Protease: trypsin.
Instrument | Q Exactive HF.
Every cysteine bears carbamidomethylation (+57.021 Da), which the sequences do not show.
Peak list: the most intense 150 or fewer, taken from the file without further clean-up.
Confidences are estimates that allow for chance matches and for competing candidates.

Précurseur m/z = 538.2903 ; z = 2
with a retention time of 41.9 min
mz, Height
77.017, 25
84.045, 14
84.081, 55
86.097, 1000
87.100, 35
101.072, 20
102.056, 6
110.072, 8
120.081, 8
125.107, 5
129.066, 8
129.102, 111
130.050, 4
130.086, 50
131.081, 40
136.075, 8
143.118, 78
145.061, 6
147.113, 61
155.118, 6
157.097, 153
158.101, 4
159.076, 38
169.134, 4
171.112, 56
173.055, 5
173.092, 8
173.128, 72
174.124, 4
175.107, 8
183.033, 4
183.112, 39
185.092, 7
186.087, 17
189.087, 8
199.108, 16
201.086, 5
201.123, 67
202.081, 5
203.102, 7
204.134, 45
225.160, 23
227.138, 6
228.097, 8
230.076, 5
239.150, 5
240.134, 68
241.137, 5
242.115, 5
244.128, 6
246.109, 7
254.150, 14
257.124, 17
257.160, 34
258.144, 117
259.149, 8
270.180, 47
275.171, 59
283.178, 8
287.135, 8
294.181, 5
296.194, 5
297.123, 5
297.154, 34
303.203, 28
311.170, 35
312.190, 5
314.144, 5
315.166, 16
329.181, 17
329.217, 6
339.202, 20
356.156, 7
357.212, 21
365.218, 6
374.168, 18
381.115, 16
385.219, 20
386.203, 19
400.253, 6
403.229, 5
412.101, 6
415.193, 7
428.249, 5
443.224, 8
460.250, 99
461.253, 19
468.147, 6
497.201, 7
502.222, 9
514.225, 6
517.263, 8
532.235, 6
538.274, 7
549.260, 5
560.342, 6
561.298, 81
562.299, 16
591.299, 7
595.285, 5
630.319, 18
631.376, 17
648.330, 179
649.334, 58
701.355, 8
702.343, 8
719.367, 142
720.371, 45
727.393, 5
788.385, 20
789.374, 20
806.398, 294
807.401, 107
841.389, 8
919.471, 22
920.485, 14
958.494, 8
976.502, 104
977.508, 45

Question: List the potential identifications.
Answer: VGLSASTGQQK
Confidence: 0.99

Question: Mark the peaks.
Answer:
- 84.045: immonium Q-NH3
- 84.081: immonium K-NH3
- 86.097: immonium L/I
- 87.100: immonium L/I M+1
- 101.072: immonium Q
- 129.102: a2+
- 130.086: y1-NH3+
- 131.081: internal-SA-CO
- 143.118: internal-GL-CO
- 147.113: y1+
- 157.097: b2+
- 158.101: b2+ M+1
- 159.076: internal-SA
- 171.112: internal-GL
- 173.128: internal-LS-CO
- 183.112: internal-LS-H2O
- 186.087: internal-GQ
- 189.087: internal-ST
- 201.123: internal-LS
- 228.097: internal-SAS-H2O
- 246.109: internal-SAS
- 257.124: internal-QQ
- 257.160: y2-H2O+
- 258.144: y2-NH3+
- 259.149: y2-NH3+ M+1
- 270.180: b3+
- 275.171: y2+
- 287.135: internal-TGQ
- 314.144: internal-GQQ
- 329.181: internal-GLSA
- 329.217: a4+
- 339.202: b4-H2O+
- 357.212: b4+
- 374.168: internal-STGQ
- 385.219: y3-H2O+
- 386.203: y3-NH3+
- 400.253: a5+
- 403.229: y3+
- 415.193: internal-TGQQ
- 428.249: b5+
- 443.224: y4-NH3+
- 460.250: y4+
- 461.253: y4+ M+1
- 561.298: y5+
- 562.299: y5+ M+1
- 630.319: y6-H2O+
- 648.330: y6+
- 649.334: y6+ M+1
- 701.355: y7-H2O+
- 702.343: y7-NH3+
- 719.367: y7+
- 720.371: y7+ M+1
- 788.385: y8-H2O+
- 789.374: y8-NH3+
- 806.398: y8+
- 807.401: y8+ M+1
- 958.494: y10-H2O+
- 976.502: y10+
- 977.508: y10+ M+1

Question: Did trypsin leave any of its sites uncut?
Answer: No, none.

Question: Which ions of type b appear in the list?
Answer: b2, b3, b4 and b5.

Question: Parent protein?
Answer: Legume lectin domain-containing protein (LOC100305701, A0A0R0EBT5), residues 208 to 218 (other genes whose proteins hold it: 1).

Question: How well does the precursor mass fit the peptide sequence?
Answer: The computed m/z is 538.2907; the error is therefore -0.8 ppm.